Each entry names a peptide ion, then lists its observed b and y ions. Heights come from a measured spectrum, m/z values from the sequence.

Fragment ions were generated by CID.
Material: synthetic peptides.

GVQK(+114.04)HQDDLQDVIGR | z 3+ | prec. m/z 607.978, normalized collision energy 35
232.140:10 (y2)
285.156:5 (b3)
332.680:2 (b5++)
344.193:4 (y6++)
345.224:26 (y3)
396.709:2 (b6++)
400.735:10 (y7++)
444.293:31 (y4)
454.223:15 (b7++)
458.248:3 (y8++)
511.736:17 (b8++)
527.294:6 (b4)
559.320:100 (y5)
568.278:56 (b9++)
579.791:13 (y10++)
632.307:56 (b10++)
648.321:23 (y11++)
664.353:7 (b5)
687.378:48 (y6)
689.821:34 (b11++)
739.355:30 (b12++)
769.390:30 (y12++)
792.411:4 (b6)
795.897:20 (b13++)
800.462:21 (y7)
824.408:8 (b14++)
833.419:24 (y13++)
907.438:3 (b7)
915.489:8 (y8)
1022.465:7 (b8)
1030.516:3 (y9)
1135.549:5 (b9)

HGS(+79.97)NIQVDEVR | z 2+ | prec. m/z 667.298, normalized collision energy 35
195.088:25 (b2)
274.187:87 (y2)
295.110:3 (b5++)
362.086:8 (b3)
403.230:88 (y3)
476.129:8 (b4)
518.257:72 (y4)
530.708:1 (b9++)
580.243:2 (b10++)
589.213:51 (b5)
717.272:40 (b6)
745.384:100 (y6)
816.340:42 (b7)
858.468:39 (y7)
931.367:52 (b8)
972.511:67 (y8)
1060.410:47 (b9)
1139.509:41 (y9)
1159.478:16 (b10)
1196.531:21 (y10)

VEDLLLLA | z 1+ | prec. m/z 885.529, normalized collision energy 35
457.229:2 (b4)
542.391:2 (y5)
570.313:9 (b5)
657.418:2 (y6)
683.397:49 (b6)
796.482:100 (b7)

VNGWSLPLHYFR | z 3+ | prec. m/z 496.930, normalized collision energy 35
214.119:8 (b2)
271.140:3 (b3)
311.658:2 (y4++)
416.727:21 (y6++)
457.219:3 (b4)
473.269:14 (y7++)
485.251:27 (y3)
516.785:77 (y8++)
609.825:22 (y9++)
622.310:2 (y4)
638.335:100 (y10++)
695.357:22 (y11++)
832.446:2 (y6)

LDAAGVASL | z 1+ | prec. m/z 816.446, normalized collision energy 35
290.171:2 (y3)
300.155:2 (b3)
371.193:4 (b4)
389.239:2 (y4)
428.214:9 (b5)
446.261:10 (y5)
517.298:9 (y6)
527.282:85 (b6)
588.335:12 (y7)
598.320:100 (b7)
685.352:79 (b8)
703.362:12 (y8)

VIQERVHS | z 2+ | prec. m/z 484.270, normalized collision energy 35
213.160:14 (b2)
243.109:8 (y2)
341.218:4 (b3)
342.177:2 (y3)
378.193:31 (y6++)
431.748:100 (b7++)
434.735:24 (y7++)
470.261:7 (b4)
498.278:8 (y4)
626.362:5 (b5)
627.321:18 (y5)
725.430:22 (b6)
755.379:57 (y6)
868.464:1 (y7)

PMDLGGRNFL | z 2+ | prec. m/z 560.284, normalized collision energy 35
229.101:17 (b2)
279.170:4 (y2)
332.182:2 (y6++)
344.127:57 (b3)
388.724:2 (y7++)
421.203:11 (b8++)
446.238:5 (y8++)
457.212:36 (b4)
494.737:100 (b9++)
511.758:10 (y9++)
514.233:20 (b5)
549.314:6 (y4)
571.254:9 (b6)
606.336:18 (y5)
663.357:94 (y6)
727.356:6 (b7)
776.441:43 (y7)
841.398:8 (b8)
891.468:91 (y8)
988.467:8 (b9)
1022.509:14 (y9)

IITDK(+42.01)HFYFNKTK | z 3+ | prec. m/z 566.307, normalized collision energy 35
227.175:5 (b2)
627.835:5 (y9++)
685.349:2 (y10++)
735.872:100 (y11++)
792.414:8 (y12++)

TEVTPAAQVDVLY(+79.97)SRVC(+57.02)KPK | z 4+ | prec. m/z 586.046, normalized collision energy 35
186.634:1 (y3++)
231.098:11 (b2)
244.166:1 (y2)
330.166:3 (b3)
373.179:1 (y8+++)
410.874:2 (y9+++)
431.214:11 (b4)
437.750:4 (y7++)
443.896:5 (y10+++)
482.239:3 (y11+++)
515.262:24 (y12+++)
528.266:3 (b5)
532.291:6 (y4)
557.948:23 (y13+++)
559.265:26 (y8++)
599.304:15 (b6)
605.306:2 (y15+++)
615.807:33 (y9++)
631.360:3 (y5)
637.657:71 (y16+++)
665.341:37 (y10++)
670.341:8 (b7)
671.339:25 (y17+++)
700.006:2 (b18+++)
704.362:35 (y18+++)
722.855:100 (y11++)
772.389:70 (y12++)
787.461:1 (y6)
798.399:25 (b8)
836.418:8 (y13++)
855.909:2 (b15++)
871.937:2 (y14++)
897.468:2 (b9)
955.982:14 (y16++)
985.458:3 (b17++)
1012.495:5 (b10)

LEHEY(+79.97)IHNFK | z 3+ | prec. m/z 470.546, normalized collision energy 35
147.113:2 (y1)
243.134:8 (b2)
255.121:1 (b4++)
273.145:4 (y4++)
294.181:3 (y2)
329.687:1 (y5++)
376.636:2 (b5++)
380.193:4 (b3)
408.224:8 (y3)
433.178:4 (b6++)
451.202:4 (y6++)
501.708:5 (b7++)
509.235:1 (b4)
515.723:3 (y7++)
545.283:6 (y4)
558.729:7 (b8++)
584.253:100 (y8++)
632.263:11 (b9++)
648.774:8 (y9++)
658.367:2 (y5)
752.265:3 (b5)
865.349:2 (b6)
901.397:3 (y6)
1030.439:2 (y7)

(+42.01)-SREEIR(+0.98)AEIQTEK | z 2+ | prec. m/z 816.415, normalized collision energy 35
276.155:17 (y2)
286.151:17 (b2)
374.198:1 (y6++)
377.203:43 (y3)
409.716:11 (y7++)
415.194:14 (b3)
488.259:26 (y8++)
505.262:46 (y4)
507.746:15 (b8++)
544.236:60 (b4)
544.801:16 (y9++)
564.288:13 (b9++)
609.322:19 (y10++)
618.346:99 (y5)
628.318:8 (b10++)
657.320:65 (b5)
678.841:22 (b11++)
743.363:51 (b12++)
747.388:64 (y6)
814.405:2 (b6)
818.425:12 (y7)
885.442:36 (b7)
975.511:24 (y8)
1014.485:100 (b8)
1088.595:30 (y9)
1127.569:71 (b9)
1255.628:43 (b10)
1346.680:7 (y11)
1356.675:11 (b11)
1485.718:60 (b12)
1502.781:7 (y12)